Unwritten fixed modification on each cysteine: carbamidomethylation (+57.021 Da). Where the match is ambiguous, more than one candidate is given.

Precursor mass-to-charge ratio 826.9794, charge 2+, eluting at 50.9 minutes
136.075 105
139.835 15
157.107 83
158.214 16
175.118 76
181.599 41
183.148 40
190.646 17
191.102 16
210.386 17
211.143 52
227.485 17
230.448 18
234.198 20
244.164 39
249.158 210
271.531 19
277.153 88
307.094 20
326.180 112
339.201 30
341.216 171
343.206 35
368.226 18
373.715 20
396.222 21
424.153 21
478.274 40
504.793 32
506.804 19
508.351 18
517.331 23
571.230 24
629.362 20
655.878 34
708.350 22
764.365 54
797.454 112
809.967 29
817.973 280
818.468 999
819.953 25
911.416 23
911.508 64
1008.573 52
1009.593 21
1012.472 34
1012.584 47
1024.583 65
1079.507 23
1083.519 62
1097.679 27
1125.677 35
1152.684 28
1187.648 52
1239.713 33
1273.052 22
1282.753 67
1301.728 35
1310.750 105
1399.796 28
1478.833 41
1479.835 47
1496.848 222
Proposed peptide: RPVLYLGGGVINAPAR
Confidence in the match: very strong
Not ruled out: nothing close
Mods: none
Elemental formula: C75H125N23O19
Theoretical neutral mass: 1651.9522 Da
Precursor error: -4.8 ppm
Neutral mass: 1651.944 Da
Order taken from the database: V3-L4, G9-V10, P14-A15
Peak labels:
818.468,prec-NH3^2+
817.973,prec-H2O^2+
1496.848,y15
249.158,internal LY-CO
326.180,y3-NH3
797.454,y8
1310.750,b13
136.075,Imm-Y
277.153,internal LY
157.107,y1-H2O
175.118,y1
1282.753,a13
1024.583,y11
911.508,y10
1187.648,y12
1479.835,y15-NH3
1012.584,b10
1478.833,b15
1125.677,b11
343.206,y3
655.878,b13^2+
1239.713,b12
1399.796,y14
1097.679,a11
396.222,internal INAP
506.804,b10^2+

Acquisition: The peptides result from digestion with trypsin. The instrument in this experiment was Orbitrap Fusion Lumos; ions were fragmented by HCD.